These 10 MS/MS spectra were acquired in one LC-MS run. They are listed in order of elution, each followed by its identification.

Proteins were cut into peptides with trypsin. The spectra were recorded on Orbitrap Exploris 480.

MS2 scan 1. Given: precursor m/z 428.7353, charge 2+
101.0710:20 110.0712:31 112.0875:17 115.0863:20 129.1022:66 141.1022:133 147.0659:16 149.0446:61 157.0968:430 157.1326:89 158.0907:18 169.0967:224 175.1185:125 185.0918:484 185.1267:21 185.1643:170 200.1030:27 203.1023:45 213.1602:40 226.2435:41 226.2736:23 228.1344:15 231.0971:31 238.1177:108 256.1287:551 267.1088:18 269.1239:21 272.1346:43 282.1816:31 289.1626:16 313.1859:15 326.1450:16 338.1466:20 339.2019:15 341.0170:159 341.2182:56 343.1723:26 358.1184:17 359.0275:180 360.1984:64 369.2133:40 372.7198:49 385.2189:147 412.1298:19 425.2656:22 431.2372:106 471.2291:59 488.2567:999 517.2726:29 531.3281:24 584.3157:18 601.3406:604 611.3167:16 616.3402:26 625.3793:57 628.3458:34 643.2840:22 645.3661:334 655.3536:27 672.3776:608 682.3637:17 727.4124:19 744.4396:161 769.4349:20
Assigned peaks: 112.0875 = R-NH3 immonium, 141.1022 = int(PA-CO), 157.0968 = a2, 157.1326 = int(AL-CO), 158.0907 = y1-NH3, 169.0967 = int(PA), 175.1185 = y1, 185.0918 = b2, 185.1267 = int(AL), 200.1030 = int(GAA), 228.1344 = a3, 238.1177 = b3-H2O, 256.1287 = b3, 272.1346 = y2-NH3, 282.1816 = int(PAL), 289.1626 = y2, 313.1859 = int(ALGA), 339.2019 = int(PALG), 341.2182 = a4, 343.1723 = y3-NH3, 360.1984 = y3, 369.2133 = b4, 385.2189 = y8²⁺, 431.2372 = y4, 471.2291 = y5-NH3, 488.2567 = y5, 584.3157 = y6-NH3, 601.3406 = y6, 655.3536 = y7-NH3, 672.3776 = y7, 769.4349 = y8
Likeliest peptide: SPALGAANR
Assignment confidence: 0.99
Other contenders: nothing close

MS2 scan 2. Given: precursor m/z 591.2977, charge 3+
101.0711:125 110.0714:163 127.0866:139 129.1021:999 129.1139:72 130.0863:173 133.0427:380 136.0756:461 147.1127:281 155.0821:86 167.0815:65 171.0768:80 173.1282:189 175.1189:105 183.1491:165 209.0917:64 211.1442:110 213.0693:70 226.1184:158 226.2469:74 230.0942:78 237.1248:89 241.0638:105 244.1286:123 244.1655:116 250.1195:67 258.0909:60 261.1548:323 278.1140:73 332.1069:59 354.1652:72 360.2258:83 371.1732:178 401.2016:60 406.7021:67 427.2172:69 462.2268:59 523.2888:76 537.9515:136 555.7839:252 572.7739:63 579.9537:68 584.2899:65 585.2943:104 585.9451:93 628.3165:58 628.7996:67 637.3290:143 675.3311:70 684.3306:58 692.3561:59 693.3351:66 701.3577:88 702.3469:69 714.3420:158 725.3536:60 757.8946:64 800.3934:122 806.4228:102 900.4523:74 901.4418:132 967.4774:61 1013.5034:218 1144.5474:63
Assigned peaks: 129.1021 = y1-H2O, 130.0863 = y1-NH3, 133.0427 = a1, 136.0756 = Y immonium, 147.1127 = y1, 230.0942 = a2, 244.1286 = y2-NH3, 258.0909 = b2, 261.1548 = y2, 360.2258 = y3, 371.1732 = b3, 427.2172 = b7-H2O²⁺, 523.2888 = y4, 537.9515 = y13³⁺, 572.7739 = y9²⁺, 585.2943 = precursor-H2O³⁺, 628.3165 = b5, 637.3290 = y5, 692.3561 = y11-H2O²⁺, 701.3577 = y11²⁺, 757.8946 = y12²⁺, 800.3934 = y6, 806.4228 = y13²⁺, 901.4418 = y7, 1144.5474 = y9
Likeliest peptide: C(+57.02)PIEKDKTYNYVNK
Assignment confidence: 0.90
Other contenders: nothing close

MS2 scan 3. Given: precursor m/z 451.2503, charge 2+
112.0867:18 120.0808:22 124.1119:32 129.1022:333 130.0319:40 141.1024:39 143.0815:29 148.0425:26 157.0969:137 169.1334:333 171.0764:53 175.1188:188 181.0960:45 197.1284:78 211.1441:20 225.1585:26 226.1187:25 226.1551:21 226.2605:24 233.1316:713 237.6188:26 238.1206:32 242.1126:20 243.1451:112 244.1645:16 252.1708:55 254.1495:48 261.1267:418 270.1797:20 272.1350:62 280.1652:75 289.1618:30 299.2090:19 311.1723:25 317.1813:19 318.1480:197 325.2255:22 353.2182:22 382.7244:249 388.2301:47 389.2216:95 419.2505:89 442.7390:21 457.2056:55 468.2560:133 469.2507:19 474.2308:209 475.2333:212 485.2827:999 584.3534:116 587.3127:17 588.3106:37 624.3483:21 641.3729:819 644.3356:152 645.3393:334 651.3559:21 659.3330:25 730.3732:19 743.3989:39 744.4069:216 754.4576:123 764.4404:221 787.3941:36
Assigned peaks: 112.0867 = R-NH3 immonium, 129.1022 = int(GV-CO), 157.0969 = int(GV), 175.1188 = y1, 197.1284 = b2-CH4SO, 233.1316 = a2, 243.1451 = y4²⁺, 254.1495 = b3-CH4SO, 261.1267 = b2, 270.1797 = int(LGV), 272.1350 = y2-NH3, 289.1618 = y2, 311.1723 = int(PVN), 318.1480 = b3, 353.2182 = b4-CH4SO, 388.2301 = y3, 419.2505 = precursor-CH4SO²⁺, 442.7390 = precursor-NH3²⁺, 468.2560 = y4-NH3, 485.2827 = y4, 584.3534 = y5, 624.3483 = y6-NH3, 641.3729 = y6, 754.4576 = y7
Likeliest peptide: M(+15.99)LGVPVNR
Assignment confidence: 0.99
Other contenders: nothing close

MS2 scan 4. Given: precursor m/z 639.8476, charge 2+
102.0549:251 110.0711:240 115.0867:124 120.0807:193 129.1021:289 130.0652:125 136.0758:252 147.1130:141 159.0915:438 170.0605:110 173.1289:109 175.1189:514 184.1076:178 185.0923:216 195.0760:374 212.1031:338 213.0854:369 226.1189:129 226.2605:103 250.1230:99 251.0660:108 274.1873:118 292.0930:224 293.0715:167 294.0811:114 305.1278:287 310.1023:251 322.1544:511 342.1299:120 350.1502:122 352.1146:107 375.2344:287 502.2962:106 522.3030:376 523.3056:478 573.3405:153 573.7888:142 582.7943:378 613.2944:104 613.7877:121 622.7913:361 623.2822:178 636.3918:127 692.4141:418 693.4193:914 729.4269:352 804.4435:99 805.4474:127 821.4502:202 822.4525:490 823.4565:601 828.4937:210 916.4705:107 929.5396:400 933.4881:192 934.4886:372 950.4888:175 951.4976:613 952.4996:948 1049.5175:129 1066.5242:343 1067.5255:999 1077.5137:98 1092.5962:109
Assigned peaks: 129.1021 = y1-H2O, 136.0758 = Y immonium, 147.1130 = y1, 159.0915 = W immonium, 322.1544 = a2, 350.1502 = b2, 502.2962 = y5, 573.3405 = y6, 729.4269 = y8, 828.4937 = y9, 929.5396 = y10, 1092.5962 = y11
Likeliest peptide: WYTVGVAGNAIK
Assignment confidence: 0.99
Other contenders: nothing close
Apparently also in the isolation window: NPDEEGLFTVR [z=2] - 175.1189 = y1, 212.1031 = b2, 274.1873 = y2, 375.2344 = y3, 522.3030 = y4, 692.4141 = y6, 821.4502 = y7, 950.4888 = y8

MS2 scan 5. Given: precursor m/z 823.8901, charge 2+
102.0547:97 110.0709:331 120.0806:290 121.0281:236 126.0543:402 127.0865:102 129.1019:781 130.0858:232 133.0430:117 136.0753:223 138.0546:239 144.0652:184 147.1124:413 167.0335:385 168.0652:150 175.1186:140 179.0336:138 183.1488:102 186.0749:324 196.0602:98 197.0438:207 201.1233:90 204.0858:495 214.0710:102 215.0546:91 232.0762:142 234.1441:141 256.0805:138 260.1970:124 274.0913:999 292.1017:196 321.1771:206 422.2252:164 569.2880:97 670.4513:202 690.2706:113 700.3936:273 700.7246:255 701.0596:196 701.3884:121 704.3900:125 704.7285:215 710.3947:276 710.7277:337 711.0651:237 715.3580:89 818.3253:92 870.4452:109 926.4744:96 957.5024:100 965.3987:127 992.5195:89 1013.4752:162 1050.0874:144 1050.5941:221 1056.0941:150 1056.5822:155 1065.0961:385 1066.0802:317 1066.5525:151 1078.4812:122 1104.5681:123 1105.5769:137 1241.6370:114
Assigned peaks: 110.0709 = H immonium, 120.0806 = F immonium, 129.1019 = y1-H2O, 130.0858 = y1-NH3, 133.0430 = a1, 147.1124 = y1, 232.0762 = b2, 234.1441 = y2, 321.1771 = y3, 422.2252 = y4, 569.2880 = y5, 690.2706 = b6, 818.3253 = b7, 957.5024 = y8, 965.3987 = b8, 1078.4812 = b9, 1104.5681 = y9, 1105.5769 = y9+i, 1241.6370 = y10
Likeliest peptide: C(+57.02)ASSHFQFLFTSSK
Assignment confidence: 0.90
Other contenders: nothing close

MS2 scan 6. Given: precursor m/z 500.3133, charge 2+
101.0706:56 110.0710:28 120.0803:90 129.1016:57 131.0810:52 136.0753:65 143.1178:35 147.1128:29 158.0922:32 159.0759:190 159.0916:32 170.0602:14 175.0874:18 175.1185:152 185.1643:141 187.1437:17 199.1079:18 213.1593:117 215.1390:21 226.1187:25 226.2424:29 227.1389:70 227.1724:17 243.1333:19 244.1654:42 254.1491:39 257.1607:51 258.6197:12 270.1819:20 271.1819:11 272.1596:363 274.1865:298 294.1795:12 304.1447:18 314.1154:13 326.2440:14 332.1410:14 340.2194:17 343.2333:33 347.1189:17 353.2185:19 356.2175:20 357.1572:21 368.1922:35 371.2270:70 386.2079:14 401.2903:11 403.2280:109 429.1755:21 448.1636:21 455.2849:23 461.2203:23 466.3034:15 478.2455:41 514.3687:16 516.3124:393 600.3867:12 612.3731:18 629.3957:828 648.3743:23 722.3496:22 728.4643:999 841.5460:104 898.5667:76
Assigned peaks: 131.0810 = a2, 158.0922 = y1-NH3, 159.0759 = b2, 175.1185 = y1, 185.1643 = int(IV-CO), 213.1593 = int(IV), 215.1390 = int(LE-CO), 227.1724 = int(LL), 243.1333 = int(LE), 244.1654 = a3, 254.1491 = b3-H2O, 257.1607 = y2-NH3, 270.1819 = int(GIV), 272.1596 = b3, 274.1865 = y2, 326.2440 = int(IVL), 343.2333 = a4, 353.2185 = b4-H2O, 356.2175 = int(LLE), 371.2270 = b4, 403.2280 = y3, 455.2849 = int(VLLE), 466.3034 = b5-H2O, 516.3124 = y4, 612.3731 = y5-NH3, 629.3957 = y5, 728.4643 = y6, 841.5460 = y7, 898.5667 = y8
Likeliest peptide: TGIVLLEVR
Assignment confidence: 0.99
Other contenders: nothing close

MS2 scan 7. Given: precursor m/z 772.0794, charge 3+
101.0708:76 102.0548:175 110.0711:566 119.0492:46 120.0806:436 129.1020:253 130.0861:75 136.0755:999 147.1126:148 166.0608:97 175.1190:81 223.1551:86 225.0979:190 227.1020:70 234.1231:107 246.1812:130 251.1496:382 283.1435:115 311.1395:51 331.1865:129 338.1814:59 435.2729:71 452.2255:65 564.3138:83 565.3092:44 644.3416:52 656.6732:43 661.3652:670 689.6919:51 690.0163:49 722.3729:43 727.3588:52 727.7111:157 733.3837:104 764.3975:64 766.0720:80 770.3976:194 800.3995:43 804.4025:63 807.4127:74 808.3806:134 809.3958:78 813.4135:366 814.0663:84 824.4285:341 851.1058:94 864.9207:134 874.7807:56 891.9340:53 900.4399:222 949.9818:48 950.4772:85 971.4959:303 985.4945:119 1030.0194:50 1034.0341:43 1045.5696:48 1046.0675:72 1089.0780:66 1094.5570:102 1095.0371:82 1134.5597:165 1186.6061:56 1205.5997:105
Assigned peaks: 102.0548 = E immonium, 110.0711 = H immonium, 129.1020 = y1-H2O, 130.0861 = y1-NH3, 136.0755 = Y immonium, 147.1126 = y1, 225.0979 = b2, 246.1812 = y2, 766.0720 = precursor-H2O³⁺, 808.3806 = b14²⁺, 864.9207 = b15²⁺, 891.9340 = b16-NH3²⁺, 900.4399 = b16²⁺, 949.9818 = b17²⁺, 950.4772 = b17²⁺+i, 985.4945 = b18²⁺, 1045.5696 = y19²⁺, 1046.0675 = y19²⁺+i, 1089.0780 = y20²⁺
Likeliest peptide: HSSLDC(+57.02)VLRPTEGYLAVAVVK
Assignment confidence: 0.90
Other contenders: nothing close

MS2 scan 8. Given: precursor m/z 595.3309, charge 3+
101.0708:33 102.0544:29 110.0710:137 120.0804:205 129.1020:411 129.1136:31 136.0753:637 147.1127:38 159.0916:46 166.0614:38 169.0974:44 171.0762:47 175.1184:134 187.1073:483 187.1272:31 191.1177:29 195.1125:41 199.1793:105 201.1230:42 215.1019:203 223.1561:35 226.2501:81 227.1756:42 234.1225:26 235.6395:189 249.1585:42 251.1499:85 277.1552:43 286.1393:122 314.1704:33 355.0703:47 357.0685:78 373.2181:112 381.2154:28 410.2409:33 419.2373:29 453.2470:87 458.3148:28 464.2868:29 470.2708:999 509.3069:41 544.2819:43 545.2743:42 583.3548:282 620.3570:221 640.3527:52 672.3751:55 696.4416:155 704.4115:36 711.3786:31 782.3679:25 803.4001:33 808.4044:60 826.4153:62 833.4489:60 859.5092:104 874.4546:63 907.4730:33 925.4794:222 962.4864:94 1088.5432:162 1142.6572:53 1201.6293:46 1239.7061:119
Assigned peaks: 129.1136 = R immonium, 136.0753 = Y immonium, 175.1184 = y1, 187.1073 = a2, 195.1125 = int(PP), 199.1793 = int(LL-CO), 215.1019 = b2, 227.1756 = int(LL), 235.6395 = y4²⁺, 249.1585 = int(YL-CO), 277.1552 = int(YL), 286.1393 = b3, 373.2181 = y3, 381.2154 = int(PPSV), 410.2409 = int(KPPS), 453.2470 = y4-NH3, 470.2708 = y4, 545.2743 = b5, 583.3548 = y5, 620.3570 = y11²⁺, 696.4416 = y6, 808.4044 = b8-H2O, 826.4153 = b8, 859.5092 = y7, 907.4730 = b9-H2O, 925.4794 = b9, 1088.5432 = b10, 1142.6572 = y10, 1201.6293 = b11, 1239.7061 = y11
Likeliest peptide: DVAMKPPSVYLLPPTR
Assignment confidence: 0.99
Other contenders: nothing close

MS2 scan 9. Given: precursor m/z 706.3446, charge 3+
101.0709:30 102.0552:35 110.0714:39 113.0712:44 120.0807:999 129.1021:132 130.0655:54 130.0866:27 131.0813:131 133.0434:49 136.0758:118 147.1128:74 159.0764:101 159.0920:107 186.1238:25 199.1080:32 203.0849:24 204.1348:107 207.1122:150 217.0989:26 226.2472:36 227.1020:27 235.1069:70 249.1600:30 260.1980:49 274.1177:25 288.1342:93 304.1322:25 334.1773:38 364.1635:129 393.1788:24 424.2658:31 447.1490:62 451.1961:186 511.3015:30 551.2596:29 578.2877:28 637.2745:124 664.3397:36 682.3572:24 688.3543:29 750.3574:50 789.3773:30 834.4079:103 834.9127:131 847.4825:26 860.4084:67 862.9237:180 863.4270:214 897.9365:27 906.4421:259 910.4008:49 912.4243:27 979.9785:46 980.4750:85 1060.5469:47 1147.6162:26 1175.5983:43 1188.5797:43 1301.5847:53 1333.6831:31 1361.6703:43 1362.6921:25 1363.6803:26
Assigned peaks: 120.0807 = F immonium, 129.1021 = y1-H2O, 130.0866 = y1-NH3, 131.0813 = a2, 133.0434 = C(cam) immonium, 147.1128 = y1, 159.0764 = b2, 159.0920 = W immonium, 186.1238 = y2-H2O, 204.1348 = y2, 207.1122 = int(SF-CO), 217.0989 = y4-H2O²⁺, 235.1069 = int(SF), 274.1177 = int(WS), 288.1342 = b3-H2O, 364.1635 = y3, 393.1788 = b4, 424.2658 = int(GPLR), 451.1961 = y4, 637.2745 = y5, 750.3574 = y6, 834.4079 = y13²⁺, 834.9127 = y13²⁺+i, 862.9237 = y14²⁺, 863.4270 = y14²⁺+i, 897.9365 = y15-NH3²⁺, 906.4421 = y15²⁺, 910.4008 = y7, 979.9785 = y16²⁺, 980.4750 = y16²⁺+i, 1060.5469 = b10, 1301.5847 = y10
Likeliest peptide: ASFSGPLRPFFC(+57.02)LWSC(+57.02)GK
Assignment confidence: 0.99
Other contenders: nothing close

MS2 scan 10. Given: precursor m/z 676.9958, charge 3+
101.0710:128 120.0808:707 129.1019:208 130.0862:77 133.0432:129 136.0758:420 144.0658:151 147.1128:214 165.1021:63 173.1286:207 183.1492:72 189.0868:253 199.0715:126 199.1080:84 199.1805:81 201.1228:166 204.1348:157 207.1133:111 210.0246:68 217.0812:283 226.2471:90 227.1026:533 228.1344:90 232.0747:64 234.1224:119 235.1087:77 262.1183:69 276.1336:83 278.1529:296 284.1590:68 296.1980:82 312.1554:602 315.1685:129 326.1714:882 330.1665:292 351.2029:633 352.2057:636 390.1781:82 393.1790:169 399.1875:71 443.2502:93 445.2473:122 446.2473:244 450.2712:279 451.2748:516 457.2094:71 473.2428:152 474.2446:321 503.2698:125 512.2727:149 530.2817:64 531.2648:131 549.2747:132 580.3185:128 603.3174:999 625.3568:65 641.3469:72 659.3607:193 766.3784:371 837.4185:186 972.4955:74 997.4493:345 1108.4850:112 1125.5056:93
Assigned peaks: 101.0710 = Q immonium, 120.0808 = F immonium, 129.1019 = y1-H2O, 130.0862 = y1-NH3, 133.0432 = C(cam) immonium, 136.0758 = Y immonium, 147.1128 = y1, 173.1286 = int(LS-CO), 189.0868 = a2, 199.0715 = b2-H2O, 201.1228 = int(LS), 207.1133 = int(AY-CO), 217.0812 = b2, 228.1344 = int(IN), 232.0747 = int(C(+57.02)A), 234.1224 = int(NF-CO), 235.1087 = int(AY), 262.1183 = int(NF), 276.1336 = int(FQ), 278.1529 = y2, 312.1554 = b3-H2O, 315.1685 = int(SIN), 326.1714 = int(PLD), 330.1665 = b3, 390.1781 = int(NFQ), 393.1790 = y3, 443.2502 = b4, 445.2473 = int(AYPL), 457.2094 = int(PLDM), 512.2727 = b5-H2O, 530.2817 = b5, 603.3174 = y5, 625.3568 = b6-H2O, 766.3784 = y6, 837.4185 = y7, 997.4493 = y8, 1108.4850 = y9-NH3, 1125.5056 = y9
Likeliest peptide: DTILSINFQC(+57.02)AYPLDMK
Assignment confidence: 0.99
Other contenders: nothing close